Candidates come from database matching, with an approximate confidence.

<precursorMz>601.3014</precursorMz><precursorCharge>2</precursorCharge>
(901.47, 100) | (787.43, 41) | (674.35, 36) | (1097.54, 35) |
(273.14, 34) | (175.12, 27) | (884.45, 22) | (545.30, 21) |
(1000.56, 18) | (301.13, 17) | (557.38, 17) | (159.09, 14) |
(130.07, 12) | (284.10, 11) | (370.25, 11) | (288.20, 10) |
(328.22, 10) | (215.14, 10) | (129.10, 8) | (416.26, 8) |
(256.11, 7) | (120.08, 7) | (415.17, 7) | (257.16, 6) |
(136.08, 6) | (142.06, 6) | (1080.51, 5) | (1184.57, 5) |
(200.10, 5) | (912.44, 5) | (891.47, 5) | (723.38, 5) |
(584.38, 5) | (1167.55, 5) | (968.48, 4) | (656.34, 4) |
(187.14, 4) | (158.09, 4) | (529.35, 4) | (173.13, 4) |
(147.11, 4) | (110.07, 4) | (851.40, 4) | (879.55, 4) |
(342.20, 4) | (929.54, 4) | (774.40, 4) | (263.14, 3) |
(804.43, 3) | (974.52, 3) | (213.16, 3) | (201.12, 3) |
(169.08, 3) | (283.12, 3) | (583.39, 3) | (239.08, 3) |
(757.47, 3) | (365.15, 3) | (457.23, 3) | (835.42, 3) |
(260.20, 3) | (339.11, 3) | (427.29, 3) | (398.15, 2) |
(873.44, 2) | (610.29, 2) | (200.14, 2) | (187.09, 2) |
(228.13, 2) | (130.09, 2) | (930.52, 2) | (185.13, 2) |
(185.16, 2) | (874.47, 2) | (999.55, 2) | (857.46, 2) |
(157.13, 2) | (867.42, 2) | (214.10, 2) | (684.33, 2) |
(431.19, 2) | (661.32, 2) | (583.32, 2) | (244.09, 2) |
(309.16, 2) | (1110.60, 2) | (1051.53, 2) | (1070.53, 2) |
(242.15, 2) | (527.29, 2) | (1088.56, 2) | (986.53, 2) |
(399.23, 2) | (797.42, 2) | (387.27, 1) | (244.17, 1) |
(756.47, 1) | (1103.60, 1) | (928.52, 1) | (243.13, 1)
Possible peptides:
1) NWNLEEQLR [near certain, 99%]
Elemental formula: C52H80N16O17
Calculated mass: 1200.5887 Da
Precursor mass error: -0.4 ppm
Bond coverage: 7 of 8
Cleavage: one end was not made by the enzyme
Stretches of unproven order: N1-W2
What each peak is:
mz,ion
175.12,y1
288.20,y2
416.26,y3
545.30,y4
674.35,y5
787.43,y6
901.47,y7
301.13,b2
415.17,b3
158.09,y1-NH3
399.23,y3-NH3
527.29,y4-H2O
656.34,y5-H2O
884.45,y7-NH3
1070.53,y8-NH3
283.12,b2-H2O
284.10,b2-NH3
398.15,b3-NH3
273.14,a2
200.14,internal NL-CO
215.14,internal LE-CO
228.13,internal NL
242.15,internal QL
243.13,internal LE
159.09,immonium W

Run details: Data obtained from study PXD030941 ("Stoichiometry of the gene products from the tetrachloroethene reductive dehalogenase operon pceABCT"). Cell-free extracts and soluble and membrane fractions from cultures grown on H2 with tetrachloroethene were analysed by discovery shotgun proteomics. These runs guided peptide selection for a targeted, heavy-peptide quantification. Digestion of the proteins employed trypsin. The peptides were measured on Orbitrap Exploris 480.